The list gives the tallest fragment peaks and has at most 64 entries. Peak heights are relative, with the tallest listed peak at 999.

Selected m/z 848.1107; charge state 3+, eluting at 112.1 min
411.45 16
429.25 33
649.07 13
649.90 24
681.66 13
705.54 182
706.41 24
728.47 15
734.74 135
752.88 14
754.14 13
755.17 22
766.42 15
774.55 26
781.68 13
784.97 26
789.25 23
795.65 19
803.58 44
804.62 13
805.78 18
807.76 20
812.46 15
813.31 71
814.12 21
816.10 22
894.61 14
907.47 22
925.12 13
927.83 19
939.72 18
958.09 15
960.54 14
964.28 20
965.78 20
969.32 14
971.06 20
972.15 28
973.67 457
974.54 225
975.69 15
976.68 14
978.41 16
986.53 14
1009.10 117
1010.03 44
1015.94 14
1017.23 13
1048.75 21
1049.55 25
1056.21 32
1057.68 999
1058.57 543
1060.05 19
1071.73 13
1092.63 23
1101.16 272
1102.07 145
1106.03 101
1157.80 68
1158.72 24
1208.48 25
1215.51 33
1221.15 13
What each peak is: b4 429.25, y18(3+) 705.54, y19(3+) 734.74, y12(2+) 755.17, y13(2+) 803.58, y16(2+) 973.67, y17(2+) 1009.10, y9 1048.75, y18(2+) 1057.68, y19(2+) 1101.16, y20(2+) 1157.80
Suggested sequence: IDISPAPENPHYC[Carbamidomethyl]LTPELLQVK[Label:13C(6)15N(2)] (almost certain, 98%)
Monoisotopic mass: 2541.3029 Da
Bonds covered: 8 of 21
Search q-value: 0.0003
Taxon: Homo sapiens
Residues whose order the peaks leave open: I1-D2, P7-N9, H11-C13, L14-K22

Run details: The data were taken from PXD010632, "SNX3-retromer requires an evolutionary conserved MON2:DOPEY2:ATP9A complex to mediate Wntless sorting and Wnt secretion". Organism: Homo sapiens. Conditions of this sample: strain: RPE-1; material: cell lysate; extract: GFP nanotrap immunoprecipitation; silac channels: GFP (light), GFP-SNX3 (medium), GFP-SNX12 (heavy). The enzyme used for digestion was trypsin. Instrument: LTQ Orbitrap Velos (fragmentation by CID). MS2 resolution: low (0.5 m/z tolerance).